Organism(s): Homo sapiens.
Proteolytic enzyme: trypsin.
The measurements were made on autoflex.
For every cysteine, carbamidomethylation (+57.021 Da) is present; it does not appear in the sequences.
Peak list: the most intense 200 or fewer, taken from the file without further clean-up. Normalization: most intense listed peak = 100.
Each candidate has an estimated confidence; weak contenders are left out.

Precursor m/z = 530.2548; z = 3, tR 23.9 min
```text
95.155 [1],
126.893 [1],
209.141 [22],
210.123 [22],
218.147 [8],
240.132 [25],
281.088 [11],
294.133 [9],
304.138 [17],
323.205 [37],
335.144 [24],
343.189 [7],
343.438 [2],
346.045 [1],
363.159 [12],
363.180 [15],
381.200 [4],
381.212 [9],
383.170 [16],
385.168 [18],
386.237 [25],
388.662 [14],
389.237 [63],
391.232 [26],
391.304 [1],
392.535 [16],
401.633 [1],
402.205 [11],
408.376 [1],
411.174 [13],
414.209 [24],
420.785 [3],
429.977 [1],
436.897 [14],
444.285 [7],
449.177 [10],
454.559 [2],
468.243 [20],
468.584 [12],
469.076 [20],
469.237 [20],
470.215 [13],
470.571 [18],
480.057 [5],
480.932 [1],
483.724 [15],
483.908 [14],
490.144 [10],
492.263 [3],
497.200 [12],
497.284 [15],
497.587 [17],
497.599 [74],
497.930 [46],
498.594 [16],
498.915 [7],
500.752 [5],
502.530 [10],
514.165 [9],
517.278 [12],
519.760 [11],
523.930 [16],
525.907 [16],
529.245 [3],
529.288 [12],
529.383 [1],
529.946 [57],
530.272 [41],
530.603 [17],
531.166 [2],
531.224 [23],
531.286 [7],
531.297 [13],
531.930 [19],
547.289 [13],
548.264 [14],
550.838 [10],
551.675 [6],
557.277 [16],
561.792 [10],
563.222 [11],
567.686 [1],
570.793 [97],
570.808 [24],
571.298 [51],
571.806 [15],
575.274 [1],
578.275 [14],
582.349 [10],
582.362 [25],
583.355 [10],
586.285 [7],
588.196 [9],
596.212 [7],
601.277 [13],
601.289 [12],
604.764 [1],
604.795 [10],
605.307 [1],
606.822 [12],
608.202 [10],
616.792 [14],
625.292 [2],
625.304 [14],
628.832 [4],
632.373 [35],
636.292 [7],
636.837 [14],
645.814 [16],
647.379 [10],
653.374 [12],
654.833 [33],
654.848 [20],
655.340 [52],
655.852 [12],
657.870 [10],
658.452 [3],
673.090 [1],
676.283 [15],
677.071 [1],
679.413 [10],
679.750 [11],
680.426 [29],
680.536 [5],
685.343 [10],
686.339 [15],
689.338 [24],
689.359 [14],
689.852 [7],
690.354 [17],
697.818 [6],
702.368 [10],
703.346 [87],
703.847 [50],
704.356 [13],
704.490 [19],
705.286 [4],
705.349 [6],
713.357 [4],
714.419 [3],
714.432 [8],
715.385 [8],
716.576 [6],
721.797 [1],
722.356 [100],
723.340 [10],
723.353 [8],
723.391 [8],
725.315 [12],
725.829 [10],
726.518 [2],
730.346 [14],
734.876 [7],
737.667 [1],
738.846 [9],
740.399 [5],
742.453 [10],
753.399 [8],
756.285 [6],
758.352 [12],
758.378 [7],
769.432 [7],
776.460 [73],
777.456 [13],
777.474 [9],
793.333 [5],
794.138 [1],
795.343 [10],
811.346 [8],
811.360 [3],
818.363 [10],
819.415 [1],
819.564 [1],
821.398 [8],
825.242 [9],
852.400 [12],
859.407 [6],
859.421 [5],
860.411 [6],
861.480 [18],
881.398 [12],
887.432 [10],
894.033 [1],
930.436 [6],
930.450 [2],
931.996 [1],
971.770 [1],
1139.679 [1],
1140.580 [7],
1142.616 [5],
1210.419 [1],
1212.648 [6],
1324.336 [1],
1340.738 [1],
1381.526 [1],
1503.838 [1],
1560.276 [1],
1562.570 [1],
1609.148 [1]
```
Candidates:
1) LS[+79.9663]PAPLAHPSHPER 90%
Elemental formula: C67H106N21O22P; Theoretical neutral mass: 1587.7559 Da; Backbone bonds with an ion: 6 of 13; Protein's organism: Homo sapiens; Order not shown by the fragments: L1-S2, P3-A4, P5-L6, S10-R14
Matched peaks: 281.09 -> b2+ | 436.90 -> y12+++ | 449.18 -> b4+ | 497.60 -> p-H3PO4+++ | 497.93 -> p-H3PO4+++ isotope | 561.79 -> y10-H2O++ | 570.79 -> y10++ | 571.30 -> y10++ isotope | 625.30 -> y5+ | 632.37 -> b7-H3PO4+ | 654.85 -> y12++ | 689.36 -> y13-H3PO4++ | 722.36 -> y6+ | 723.35 -> y6+ isotope | 730.35 -> b7+ | 769.43 -> b8-H3PO4+ | 859.41 -> y7+ | 860.41 -> y7+ isotope | 930.45 -> y8+ | 1140.58 -> y10+